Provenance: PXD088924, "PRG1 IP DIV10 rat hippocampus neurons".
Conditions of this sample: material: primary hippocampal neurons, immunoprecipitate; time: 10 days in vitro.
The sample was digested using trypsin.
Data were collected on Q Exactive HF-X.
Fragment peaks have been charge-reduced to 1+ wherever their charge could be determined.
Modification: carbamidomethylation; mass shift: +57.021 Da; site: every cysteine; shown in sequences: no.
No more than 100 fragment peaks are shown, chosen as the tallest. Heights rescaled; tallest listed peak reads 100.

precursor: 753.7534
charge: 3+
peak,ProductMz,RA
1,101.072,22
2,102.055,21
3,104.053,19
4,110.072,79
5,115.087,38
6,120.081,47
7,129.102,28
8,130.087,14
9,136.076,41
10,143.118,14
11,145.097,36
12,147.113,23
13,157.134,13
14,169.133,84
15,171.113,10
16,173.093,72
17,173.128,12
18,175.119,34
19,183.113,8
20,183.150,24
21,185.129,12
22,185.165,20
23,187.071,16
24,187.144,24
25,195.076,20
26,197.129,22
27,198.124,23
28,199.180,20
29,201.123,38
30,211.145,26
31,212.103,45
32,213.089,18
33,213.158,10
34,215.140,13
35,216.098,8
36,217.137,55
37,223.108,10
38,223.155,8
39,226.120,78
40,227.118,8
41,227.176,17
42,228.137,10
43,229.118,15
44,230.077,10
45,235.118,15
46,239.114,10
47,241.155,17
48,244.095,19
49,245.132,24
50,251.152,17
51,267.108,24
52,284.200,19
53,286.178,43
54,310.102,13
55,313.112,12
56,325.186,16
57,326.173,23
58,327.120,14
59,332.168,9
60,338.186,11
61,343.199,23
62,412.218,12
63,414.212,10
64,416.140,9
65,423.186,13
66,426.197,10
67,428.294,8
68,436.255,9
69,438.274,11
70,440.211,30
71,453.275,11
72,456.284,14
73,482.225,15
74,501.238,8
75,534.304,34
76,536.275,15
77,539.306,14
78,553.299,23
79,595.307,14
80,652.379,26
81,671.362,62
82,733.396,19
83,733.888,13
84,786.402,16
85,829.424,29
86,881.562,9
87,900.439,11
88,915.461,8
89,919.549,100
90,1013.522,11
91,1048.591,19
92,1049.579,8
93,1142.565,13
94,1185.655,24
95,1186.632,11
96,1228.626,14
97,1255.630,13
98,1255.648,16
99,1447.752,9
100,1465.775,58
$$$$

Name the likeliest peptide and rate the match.
#1 TAILGLPQPLLEINDHPVYR (secure)

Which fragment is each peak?
ion	m/z
y1	175.119
y2	338.186
y4	534.304
y5	671.362
y6	786.402
y7	900.439
y8	1013.522
y9	1142.565
y10	1255.648
y12	1465.775
y12^2	733.396
b2	173.093
b3	286.178
b5	456.284
b5-H2O	438.274
a2	145.097
internal ILG	284.200
internal LPQP	436.255
internal PLLE	453.275
immonium Q	101.072
immonium E	102.055
immonium H	110.072
immonium Y	136.076

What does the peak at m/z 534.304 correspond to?
At m/z 534.304 the ion is y4, which denotes the last 4 residues (PVYR), charge 1+.

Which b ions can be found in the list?
b2, b3 and b5.

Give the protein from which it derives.
Exportin-5 (Xpo5, A0A8I6AKL8), residues 828 to 847; number of other genes with the same peptide: 1.